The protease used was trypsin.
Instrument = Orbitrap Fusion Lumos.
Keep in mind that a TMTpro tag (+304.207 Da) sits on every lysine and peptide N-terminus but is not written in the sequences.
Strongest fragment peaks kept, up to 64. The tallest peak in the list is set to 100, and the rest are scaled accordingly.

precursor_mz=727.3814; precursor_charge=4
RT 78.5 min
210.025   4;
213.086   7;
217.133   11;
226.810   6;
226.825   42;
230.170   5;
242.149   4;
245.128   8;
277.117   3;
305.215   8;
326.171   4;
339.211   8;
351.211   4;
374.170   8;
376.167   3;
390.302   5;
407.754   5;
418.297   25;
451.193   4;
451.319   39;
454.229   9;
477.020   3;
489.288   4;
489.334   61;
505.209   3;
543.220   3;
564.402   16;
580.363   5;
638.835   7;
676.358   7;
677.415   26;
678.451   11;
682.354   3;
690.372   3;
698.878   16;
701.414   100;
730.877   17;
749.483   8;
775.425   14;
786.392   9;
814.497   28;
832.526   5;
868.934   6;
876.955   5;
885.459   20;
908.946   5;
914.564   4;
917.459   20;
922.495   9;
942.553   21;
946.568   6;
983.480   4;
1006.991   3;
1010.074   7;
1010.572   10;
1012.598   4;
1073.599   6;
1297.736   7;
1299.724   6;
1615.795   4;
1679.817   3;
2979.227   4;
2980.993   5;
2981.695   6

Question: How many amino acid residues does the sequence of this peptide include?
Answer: 20 residues.

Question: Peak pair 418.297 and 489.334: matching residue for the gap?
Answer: A gap of 71.037 fits alanine (A), residue mass 71.037.

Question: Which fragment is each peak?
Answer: internal PD (213.086); internal PF-CO (217.133); internal LQ (242.149); internal PF (245.128); internal FE (277.117); whole tag (305.215); internal PDL (326.171); internal PFE (374.170); internal MPF (376.167); a1 (390.302); b1 (418.297); internal EPSH (451.193); y1 (451.319); internal PDLQ (454.229); b2 (489.334); internal MPFE (505.209); y2 (564.402); y8^2+ (638.835); y3 (678.451); y9^2+ (682.354); y10-CH4SO^2+ (698.878); b4 (701.414); y10^2+ (730.877); y4 (749.483); y11-H2O^2+ (786.392); b5 (814.497); y5-CH4SO (832.526); y12^2+ (868.934); y13-CH4SO^2+ (885.459); y13-NH3^2+ (908.946); a6 (914.564); y13^2+ (917.459); b6 (942.553); y6-CH4SO (946.568); b7 (1073.599)

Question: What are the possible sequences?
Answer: IAPDLQMPFEPSHENM[Oxidation]ANLK (prob. 0.99)

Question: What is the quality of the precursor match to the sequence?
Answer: Theory gives m/z 727.3814; the error is then +0.1 ppm.